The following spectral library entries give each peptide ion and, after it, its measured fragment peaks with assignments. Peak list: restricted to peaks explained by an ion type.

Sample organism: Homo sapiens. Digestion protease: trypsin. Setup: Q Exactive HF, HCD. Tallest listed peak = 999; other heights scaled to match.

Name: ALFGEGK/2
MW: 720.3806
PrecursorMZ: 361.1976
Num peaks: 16
120.081 586 imm(F)
129.103 122 y1-H2O
130.086 94 y1-NH3
147.113 156 y1
157.134 999 a2
185.129 146 b2
226.083 60 internal GEG-H2O
233.165 60 internal LF-CO
244.094 73 internal GEG
261.160 20 internal LF
372.188 190 y4-H2O
373.171 269 y4-NH3
390.198 117 y4
391.160 129 internal FGEG
537.267 732 y5
650.347 88 y6
Confidence in the match: 90%